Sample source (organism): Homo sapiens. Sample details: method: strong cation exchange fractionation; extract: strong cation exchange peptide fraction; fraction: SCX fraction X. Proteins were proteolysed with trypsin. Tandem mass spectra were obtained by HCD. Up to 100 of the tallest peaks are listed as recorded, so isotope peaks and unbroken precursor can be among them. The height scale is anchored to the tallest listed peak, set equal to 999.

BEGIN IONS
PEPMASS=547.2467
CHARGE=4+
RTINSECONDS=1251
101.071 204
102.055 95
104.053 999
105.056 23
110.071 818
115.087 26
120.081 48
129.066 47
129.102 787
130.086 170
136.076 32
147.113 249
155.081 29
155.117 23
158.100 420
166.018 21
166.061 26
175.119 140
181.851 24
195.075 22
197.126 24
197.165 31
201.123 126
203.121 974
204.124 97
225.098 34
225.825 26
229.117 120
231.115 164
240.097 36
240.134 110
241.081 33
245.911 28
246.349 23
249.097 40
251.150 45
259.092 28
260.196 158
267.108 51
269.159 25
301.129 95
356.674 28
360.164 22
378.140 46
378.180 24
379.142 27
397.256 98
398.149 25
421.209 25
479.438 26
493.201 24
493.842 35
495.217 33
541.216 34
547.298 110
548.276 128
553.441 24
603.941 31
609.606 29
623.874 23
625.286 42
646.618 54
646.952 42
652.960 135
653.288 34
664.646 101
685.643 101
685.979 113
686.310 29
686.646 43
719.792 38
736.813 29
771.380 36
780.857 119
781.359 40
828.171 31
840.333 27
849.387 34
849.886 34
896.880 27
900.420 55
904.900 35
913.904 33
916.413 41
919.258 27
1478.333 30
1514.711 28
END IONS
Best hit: MVEEHM[Oxidation]EQQKENMEHLK (95%) / MVEEHMEQQKENM[Oxidation]EHLK (5%)
The fragments leave the site open.
Modified residues: oxidation on M6
Molecular formula: C89H144N26O32S3
Precursor mass error: -1.1 ppm
Explained intensity: 71%
Species: Homo sapiens
Measured neutral mass: 2184.958 Da
Ions assigned under the best match:
* 147.11 = y1
* 260.20 = y2
* 397.26 = y3
* 771.38 = y6
* 900.42 = y7
* 780.86 = y12 2+
* 849.39 = y13 2+
* 913.90 = y14 2+
* 609.61 = y14 3+
* 685.64 = y16 3+
* 231.12 = b2
* 129.10 = y1-H2O
* 130.09 = y1-NH3
* 904.90 = y14-H2O 2+
* 378.14 = b6-H2O 2+
* 203.12 = a2
* 201.12 = internal-VE-CO
* 229.12 = internal-VE
* 241.08 = internal-EE-H2O
* 249.10 = internal-EH-H2O
* 251.15 = internal-HL
* 259.09 = internal-EE
* 267.11 = internal-EH
* 398.15 = internal-MEH
* 495.22 = internal-VEEH
* 101.07 = imm. Q
* 102.06 = imm. E
* 104.05 = imm. M
* 110.07 = imm. H
* 105.06 = imm. M M+1
* 204.12 = a2 M+1
* 685.98 = y16 3+ M+1
* 686.31 = y16 3+ M+2
* 686.65 = y16 3+ M+3
* 781.36 = y12 2+ M+1
* 849.89 = y13 2+ M+1